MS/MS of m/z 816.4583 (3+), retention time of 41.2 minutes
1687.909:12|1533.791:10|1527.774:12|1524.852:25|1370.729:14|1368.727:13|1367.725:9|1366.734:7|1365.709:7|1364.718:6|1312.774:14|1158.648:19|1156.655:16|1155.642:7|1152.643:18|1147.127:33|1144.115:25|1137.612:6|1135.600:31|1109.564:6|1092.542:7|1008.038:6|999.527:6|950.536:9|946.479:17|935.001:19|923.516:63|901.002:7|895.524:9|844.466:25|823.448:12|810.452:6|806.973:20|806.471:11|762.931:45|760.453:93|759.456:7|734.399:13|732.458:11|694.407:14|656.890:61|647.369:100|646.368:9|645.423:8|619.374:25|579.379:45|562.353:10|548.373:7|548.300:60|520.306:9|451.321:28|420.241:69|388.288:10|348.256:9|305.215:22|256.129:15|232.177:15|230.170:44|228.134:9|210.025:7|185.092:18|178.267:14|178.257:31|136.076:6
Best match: (tmtpro)-DQVIYPDGK(tmtpro)EDQK(tmtpro)
Chance of being right: 0.99
Calculated mass: 2446.3525 Da | Explained intensity: 66% | Source protein: ATP-binding cassette sub-family D member 3 (Abcd3, P55096) | Location: 521-533 | Measured neutral mass: 2446.353 Da | Order not fixed by the main ion series: P6-D7, G8-K9
Fragment ions:
immonium Y: 136.08
QV internal: 228.13
whole tag: 305.22
b1: 420.24
y1: 451.32
a2: 520.31
b2: 548.30
y2-17: 562.35
y2: 579.38
a3: 619.37
b3: 647.37
y6^2: 656.89
y3: 694.41
a4: 732.46
DGK(tmtpro)E internal: 734.40
b4: 760.45
y8^2: 762.93
precursor-18^3: 810.45
y4: 823.45
y9^2: 844.47
a5: 895.52
y10^2: 901.00
b5: 923.52
b11^2: 935.00
PDGK(tmtpro)ED internal: 946.48
y11^2: 950.54
b7: 1135.60
y6: 1312.77
y8: 1524.85
y9: 1687.91

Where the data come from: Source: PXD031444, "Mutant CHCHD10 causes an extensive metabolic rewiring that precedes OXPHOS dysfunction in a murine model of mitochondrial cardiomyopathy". Species sampled: Mus musculus. Proteins were digested with trypsin. For these measurements the instrument was Orbitrap Fusion Lumos and fragmentation was done by HCD.